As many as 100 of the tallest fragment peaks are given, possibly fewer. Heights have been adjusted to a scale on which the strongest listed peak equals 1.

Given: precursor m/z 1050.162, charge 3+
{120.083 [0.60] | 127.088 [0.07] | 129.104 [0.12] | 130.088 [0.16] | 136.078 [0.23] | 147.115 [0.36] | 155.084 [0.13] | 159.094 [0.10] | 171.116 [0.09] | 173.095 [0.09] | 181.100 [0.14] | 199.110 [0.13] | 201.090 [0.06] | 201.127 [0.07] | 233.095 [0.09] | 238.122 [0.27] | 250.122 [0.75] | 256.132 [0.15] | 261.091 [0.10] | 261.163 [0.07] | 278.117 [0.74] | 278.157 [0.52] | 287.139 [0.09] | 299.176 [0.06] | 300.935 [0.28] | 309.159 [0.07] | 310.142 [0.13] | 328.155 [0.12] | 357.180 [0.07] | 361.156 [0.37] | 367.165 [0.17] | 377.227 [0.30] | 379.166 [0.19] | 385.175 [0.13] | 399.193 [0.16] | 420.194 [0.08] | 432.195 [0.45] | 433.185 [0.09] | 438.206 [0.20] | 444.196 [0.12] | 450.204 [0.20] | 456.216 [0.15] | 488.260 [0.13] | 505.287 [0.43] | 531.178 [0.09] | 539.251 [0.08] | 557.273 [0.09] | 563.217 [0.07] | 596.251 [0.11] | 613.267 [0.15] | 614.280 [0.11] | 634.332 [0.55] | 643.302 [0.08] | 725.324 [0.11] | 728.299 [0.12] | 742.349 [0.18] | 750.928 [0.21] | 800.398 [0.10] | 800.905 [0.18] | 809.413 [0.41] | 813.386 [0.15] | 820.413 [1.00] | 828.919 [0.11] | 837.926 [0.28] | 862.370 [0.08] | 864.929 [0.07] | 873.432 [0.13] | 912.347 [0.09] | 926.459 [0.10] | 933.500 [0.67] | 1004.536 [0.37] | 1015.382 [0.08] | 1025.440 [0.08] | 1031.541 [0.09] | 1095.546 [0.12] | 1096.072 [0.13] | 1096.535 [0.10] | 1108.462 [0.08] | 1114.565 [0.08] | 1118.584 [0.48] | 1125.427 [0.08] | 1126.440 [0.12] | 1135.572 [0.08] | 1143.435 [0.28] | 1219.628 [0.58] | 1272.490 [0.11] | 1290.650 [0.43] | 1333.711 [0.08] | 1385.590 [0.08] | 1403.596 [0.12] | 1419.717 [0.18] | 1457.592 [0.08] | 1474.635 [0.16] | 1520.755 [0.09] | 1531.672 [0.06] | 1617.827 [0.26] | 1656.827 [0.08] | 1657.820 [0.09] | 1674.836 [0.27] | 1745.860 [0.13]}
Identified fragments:
y1: 147.115
y2: 278.157
y3: 377.227
y4: 505.287
y5: 634.332
y6: 820.413
y7: 933.500
y8: 1004.536
y9: 1118.584
y10: 1219.628
y12: 1419.717
y13: 1520.755
y14: 1617.827
y14(2+): 809.413
y15: 1674.836
y15(2+): 837.926
b2: 278.117
b3: 379.166
b4: 450.204
b5: 613.267
b6: 728.299
b9: 1015.382
b10: 1143.435
b12: 1403.596
b13: 1474.635
y1-H2O: 129.104
y1-NH3: 130.088
y4-NH3: 488.260
y5-NH3(2+): 309.159
y14-NH3(2+): 800.905
y15-H2O: 1656.827
y15-NH3: 1657.820
y15-H2O(2+): 828.919
y16-NH3(2+): 864.929
b2-NH3: 261.091
b3-H2O: 361.156
b4-H2O: 432.195
b10-H2O: 1125.427
b11-H2O: 1272.490
b12-H2O: 1385.590
b13-NH3: 1457.592
a2: 250.122
int. GP-CO: 127.088
int. GP: 155.084
int. PT-CO: 171.116
int. TA: 173.095
int. PT-H2O: 181.100
int. PT: 199.110
int. EA: 201.090
int. GPT-H2O: 238.122
int. GPT: 256.132
int. FL: 261.163
int. ATN: 287.139
int. NAL: 299.176
int. PTE-H2O: 310.142
int. PTE: 328.155
int. EQV: 357.180
int. GPTE: 385.175
int. PTEA: 399.193
int. WEQ: 444.196
immonium F: 120.083
immonium Y: 136.078
immonium W: 159.094
Best hit: NYTAYDGDDQFLAGPTEATNALWEQVMK (prob. 0.99)
Modified residues: none | Molecular formula: C139H202N34O48S | Calculated monoisotopic mass: 3147.4131 Da | Backbone bonds with an ion: 22 of 27 | Protein: Formate acetyltransferase (CNY62_04630, A0A291KJ35) | Residues: 33-60 | Observed mass: 3147.464 Da

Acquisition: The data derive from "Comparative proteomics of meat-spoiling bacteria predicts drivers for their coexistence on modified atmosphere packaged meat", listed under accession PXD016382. Recorded for this sample: material: bacterial cells; medium: meat simulation medium; time: exponential growth phase. Proteins were subjected to digestion with trypsin. Fragment spectra were generated by HCD and measured on Q Exactive HF-X.